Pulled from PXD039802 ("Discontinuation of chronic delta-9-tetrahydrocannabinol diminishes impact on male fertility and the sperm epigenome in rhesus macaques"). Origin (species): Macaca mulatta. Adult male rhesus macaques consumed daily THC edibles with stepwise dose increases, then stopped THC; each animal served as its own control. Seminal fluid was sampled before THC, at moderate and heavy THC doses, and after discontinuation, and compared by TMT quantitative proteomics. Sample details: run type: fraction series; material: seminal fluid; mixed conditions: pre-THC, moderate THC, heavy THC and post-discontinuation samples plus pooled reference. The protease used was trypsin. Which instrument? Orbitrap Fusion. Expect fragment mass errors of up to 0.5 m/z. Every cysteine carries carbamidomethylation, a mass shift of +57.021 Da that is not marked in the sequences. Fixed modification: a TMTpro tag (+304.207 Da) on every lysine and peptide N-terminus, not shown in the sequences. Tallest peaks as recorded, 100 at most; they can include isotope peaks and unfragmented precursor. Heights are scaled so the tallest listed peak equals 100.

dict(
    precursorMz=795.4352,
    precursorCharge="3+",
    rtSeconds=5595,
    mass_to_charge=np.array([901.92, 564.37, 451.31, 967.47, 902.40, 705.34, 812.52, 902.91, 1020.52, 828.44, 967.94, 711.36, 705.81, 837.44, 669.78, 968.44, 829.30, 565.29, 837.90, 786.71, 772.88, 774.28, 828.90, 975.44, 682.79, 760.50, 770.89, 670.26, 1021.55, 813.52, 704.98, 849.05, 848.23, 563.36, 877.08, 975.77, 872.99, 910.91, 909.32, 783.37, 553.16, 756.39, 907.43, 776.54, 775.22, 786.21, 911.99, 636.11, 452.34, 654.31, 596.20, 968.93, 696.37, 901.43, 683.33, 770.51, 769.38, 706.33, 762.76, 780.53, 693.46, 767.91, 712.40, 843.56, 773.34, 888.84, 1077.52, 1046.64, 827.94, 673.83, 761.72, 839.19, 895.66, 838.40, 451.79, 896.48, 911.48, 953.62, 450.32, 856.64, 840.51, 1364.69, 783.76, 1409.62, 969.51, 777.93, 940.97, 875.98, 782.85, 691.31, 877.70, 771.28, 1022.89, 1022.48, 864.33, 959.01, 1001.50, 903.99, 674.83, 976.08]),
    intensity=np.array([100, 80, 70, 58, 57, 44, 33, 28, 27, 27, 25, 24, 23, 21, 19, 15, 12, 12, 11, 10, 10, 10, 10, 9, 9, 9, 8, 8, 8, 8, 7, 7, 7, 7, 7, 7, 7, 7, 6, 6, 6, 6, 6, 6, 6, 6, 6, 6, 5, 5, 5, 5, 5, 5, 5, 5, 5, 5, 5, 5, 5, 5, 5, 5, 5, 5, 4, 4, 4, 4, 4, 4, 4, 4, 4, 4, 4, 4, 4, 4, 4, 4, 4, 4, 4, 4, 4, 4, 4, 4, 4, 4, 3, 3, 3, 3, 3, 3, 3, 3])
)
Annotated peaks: 901.92 b14-18^2, 564.37 y2, 451.31 y1, 967.47 b15^2, 705.34 b11^2, 812.52 y4, 1020.52 b6, 828.44 b13-18^2, 711.36 y3, 837.44 b13^2, 669.78 b10^2, 565.29 y2 iso1, 975.44 y5, 682.79 y10^2, 1021.55 b6 iso1, 813.52 y4 iso1, 907.43 b5, 654.31 y9^2, 693.46 y3-18, 712.40 y3 iso1, 1077.52 b7, 1046.64 y6, 1364.69 y10, 1409.62 b11
First choice: VNEM(ox)IIGGGM(ox)AYTFLK
Assignment confidence: confident
Modifications: oxidation on M4 and oxidation on M10; Theoretical neutral mass: 2383.2777 Da; Precursor error: +2.6 ppm; Cleavages seen: 9 of 15; Observed mass: 2383.284 Da; Order not fixed by the main ion series: V1-I5, G8-M10